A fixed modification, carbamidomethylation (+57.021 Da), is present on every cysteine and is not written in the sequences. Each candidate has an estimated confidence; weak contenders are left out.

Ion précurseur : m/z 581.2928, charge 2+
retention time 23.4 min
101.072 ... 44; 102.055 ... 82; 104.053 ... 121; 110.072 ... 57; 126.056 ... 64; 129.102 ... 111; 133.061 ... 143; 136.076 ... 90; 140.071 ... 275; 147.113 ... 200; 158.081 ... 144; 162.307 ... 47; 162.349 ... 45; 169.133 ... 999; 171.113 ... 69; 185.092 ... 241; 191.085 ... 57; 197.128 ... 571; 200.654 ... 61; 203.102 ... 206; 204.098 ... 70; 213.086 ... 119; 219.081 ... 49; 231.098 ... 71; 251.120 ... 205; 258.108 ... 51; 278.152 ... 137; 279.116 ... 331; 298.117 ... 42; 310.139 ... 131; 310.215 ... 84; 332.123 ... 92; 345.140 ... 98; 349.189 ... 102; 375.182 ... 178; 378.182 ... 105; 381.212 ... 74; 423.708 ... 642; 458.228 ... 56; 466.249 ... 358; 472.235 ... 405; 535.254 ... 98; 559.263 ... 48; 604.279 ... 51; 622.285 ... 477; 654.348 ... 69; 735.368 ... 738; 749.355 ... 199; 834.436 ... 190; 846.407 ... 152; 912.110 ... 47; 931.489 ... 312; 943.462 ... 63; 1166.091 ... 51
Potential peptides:
1. ETPVISGEAMK	0.99
Error: -3.2 ppm
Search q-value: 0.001
Measured neutral mass: 1160.571 Da
Residues whose order the peaks leave open: E1-T2, G7-E8
Assignments:
a1+	102.055
imm M	104.053
y1-H2O+	129.102
y1+	147.113
a2+	203.102
b2-H2O+	213.086
b2+	231.098
int GEA	258.108
y2+	278.152
b3-H2O+	310.139
int PVI	310.215
int SGEA	345.140
y3+	349.189
y9++	466.249
y5+	535.254
y6-H2O+	604.279
y6+	622.285
y7+	735.368
y8+	834.436
y9+	931.489

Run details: Proteolysis: trypsin. Measured on Q Exactive HF (HCD).